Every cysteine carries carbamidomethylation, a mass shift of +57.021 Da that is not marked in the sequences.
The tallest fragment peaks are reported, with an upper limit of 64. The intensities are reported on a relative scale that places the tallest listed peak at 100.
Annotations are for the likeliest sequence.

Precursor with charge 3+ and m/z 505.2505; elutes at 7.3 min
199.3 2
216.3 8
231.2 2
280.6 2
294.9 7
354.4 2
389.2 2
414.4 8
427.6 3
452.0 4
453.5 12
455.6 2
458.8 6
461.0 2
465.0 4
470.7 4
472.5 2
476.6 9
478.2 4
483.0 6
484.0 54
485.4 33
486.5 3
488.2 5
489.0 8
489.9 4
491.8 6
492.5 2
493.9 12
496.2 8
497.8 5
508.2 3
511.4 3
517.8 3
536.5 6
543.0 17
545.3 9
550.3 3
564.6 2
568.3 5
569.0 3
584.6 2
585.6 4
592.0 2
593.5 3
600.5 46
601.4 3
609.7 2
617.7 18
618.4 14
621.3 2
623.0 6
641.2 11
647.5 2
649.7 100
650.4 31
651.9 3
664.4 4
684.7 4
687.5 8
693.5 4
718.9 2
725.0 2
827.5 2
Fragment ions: {"y5": 664.4, "y6 +Y": 827.5, "y8++ +AA": 485.4, "y9++ +D": 543.0, "y10++ +D": 600.5, "y11++ +V": 649.7, "b2 +SK": 216.3, "b5 +VDD": 545.3, "b7 +AA": 687.5, "y11-H2O++": 641.2, "y12+++ or y8-H2O++": 476.6}
Best match: SKVDDAAYNKQM[Oxidation]K
Probability correct: 0.99
Modified residues: oxidation on M12
Precursor error: +3.6 ppm
Share of listed intensity explained: 44%
Protein's organism: Lactiplantibacillus plantarum
Measured neutral mass: 1512.730 Da

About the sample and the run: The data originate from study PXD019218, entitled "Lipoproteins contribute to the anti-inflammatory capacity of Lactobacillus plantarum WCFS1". Sample from Lactiplantibacillus plantarum WCFS1. Protein cleavage by trypsin. Run on LTQ Orbitrap, fragmented with CID. Fragment masses are of low resolution, good to about 0.5 m/z.